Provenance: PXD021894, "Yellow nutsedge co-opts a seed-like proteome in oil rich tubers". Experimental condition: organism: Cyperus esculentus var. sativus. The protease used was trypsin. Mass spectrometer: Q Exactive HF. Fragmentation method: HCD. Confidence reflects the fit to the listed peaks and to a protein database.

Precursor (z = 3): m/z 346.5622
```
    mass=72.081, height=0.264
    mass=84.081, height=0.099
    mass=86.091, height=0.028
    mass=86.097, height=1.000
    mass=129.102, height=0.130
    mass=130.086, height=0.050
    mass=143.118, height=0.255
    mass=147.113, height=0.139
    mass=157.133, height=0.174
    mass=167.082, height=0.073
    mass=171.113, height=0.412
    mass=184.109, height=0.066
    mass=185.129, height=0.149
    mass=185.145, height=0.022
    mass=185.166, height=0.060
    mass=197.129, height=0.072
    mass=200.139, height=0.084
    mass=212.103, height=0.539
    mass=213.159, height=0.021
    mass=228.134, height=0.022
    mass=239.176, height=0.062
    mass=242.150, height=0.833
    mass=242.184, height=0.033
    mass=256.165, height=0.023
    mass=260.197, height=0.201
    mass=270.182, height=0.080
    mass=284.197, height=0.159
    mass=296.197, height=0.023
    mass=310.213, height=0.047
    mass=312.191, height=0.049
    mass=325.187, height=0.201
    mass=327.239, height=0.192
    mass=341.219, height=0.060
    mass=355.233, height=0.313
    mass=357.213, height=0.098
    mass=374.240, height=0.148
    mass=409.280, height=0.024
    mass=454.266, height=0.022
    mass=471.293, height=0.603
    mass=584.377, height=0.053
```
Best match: AVALVLPNLK
Estimated probability: 0.99
Mods: none; Monoisotopic mass: 1036.6645 Da; Neutral mass: 1036.665 Da; Order taken from the database: A1-V2
Assignments: {"immonium L/I": 86.10, "b3": 242.15, "y4": 471.29, "int. PN": 212.10, "b2": 171.11, "b4": 355.23, "immonium V": 72.08, "a2": 143.12, "y2": 260.20, "int. LPN": 325.19, "a4": 327.24, "int. AL-28": 157.13, "int. VAL": 284.20, "int. AL": 185.13, "y3": 374.24, "y1": 147.11, "y1-18": 129.10, "immonium K-17": 84.08, "y3-17": 357.21, "int. NL-28": 200.14, "int. PN-28": 184.11, "int. LV-28": 185.17, "y5": 584.38, "y1-17": 130.09, "int. VLP": 310.21, "y2-18": 242.18, "int. NL": 228.13, "y4-17": 454.27, "int. LV": 213.16}